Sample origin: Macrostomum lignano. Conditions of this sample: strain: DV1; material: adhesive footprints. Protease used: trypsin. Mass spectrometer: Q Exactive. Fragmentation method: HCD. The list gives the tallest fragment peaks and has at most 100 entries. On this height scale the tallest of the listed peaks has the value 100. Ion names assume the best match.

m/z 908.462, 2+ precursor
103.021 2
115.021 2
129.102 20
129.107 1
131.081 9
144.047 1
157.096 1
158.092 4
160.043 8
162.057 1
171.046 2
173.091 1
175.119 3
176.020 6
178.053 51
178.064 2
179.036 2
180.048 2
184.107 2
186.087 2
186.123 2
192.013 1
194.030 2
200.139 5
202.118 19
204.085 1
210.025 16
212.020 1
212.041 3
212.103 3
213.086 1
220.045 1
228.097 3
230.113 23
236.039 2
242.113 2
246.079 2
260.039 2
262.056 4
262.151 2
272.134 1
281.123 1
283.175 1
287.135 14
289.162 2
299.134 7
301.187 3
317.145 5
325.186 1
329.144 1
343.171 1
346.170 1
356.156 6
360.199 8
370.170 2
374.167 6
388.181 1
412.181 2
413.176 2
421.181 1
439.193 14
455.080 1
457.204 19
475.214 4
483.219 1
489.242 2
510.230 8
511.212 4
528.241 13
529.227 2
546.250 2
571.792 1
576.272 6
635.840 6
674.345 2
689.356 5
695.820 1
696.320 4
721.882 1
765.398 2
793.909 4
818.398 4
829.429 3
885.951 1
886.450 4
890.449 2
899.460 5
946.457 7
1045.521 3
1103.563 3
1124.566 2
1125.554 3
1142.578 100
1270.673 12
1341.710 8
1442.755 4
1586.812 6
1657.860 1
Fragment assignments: 175.119 y1 +R; 289.162 y3 +GG; 360.199 y4 +A; 489.242 y5 +E; 576.272 y6 +S; 689.356 y7 +I; 818.398 y8 +E; 946.457 y9 +Q; 1045.521 y10 +V; 1142.578 y11 +P; 571.792 y11(2+); 1270.673 y12 +K; 635.840 y12(2+); 1341.710 y13 +A; 1442.755 y14 +T; 721.882 y14(2+); 765.398 y15(2+) +S; 1586.812 y16 +G; 793.909 y16(2+); 1657.860 y17 +A; 829.429 y17(2+); 230.113 b2 +(cam)-TA; 287.135 b3 +G; 374.167 b4 +S; 475.214 b5 +T; 546.250 b6 +A; 674.345 b7 +K; 158.092 y1-17; 272.134 y3-17; 343.171 y4-17; 1124.566 y11-18; 1125.554 y11-17; 212.103 b2-18; 356.156 b4-18; 457.204 b5-18; 528.241 b6-18; 131.081 a1; 202.118 a2; 346.170 a4; 899.460 parent-18(2+); 173.091 TA internal; 186.087 AGG internal; 200.139 AK internal; 283.175 TAK-18 internal; 301.187 TAK internal; 317.145 AGST internal; 325.186 PVQ internal
Likeliest peptide: (cam)-TAGSTAKPVQEISEAGGR
Est. probability: 80%
Also possible: none close
Observed mass: 1814.909 Da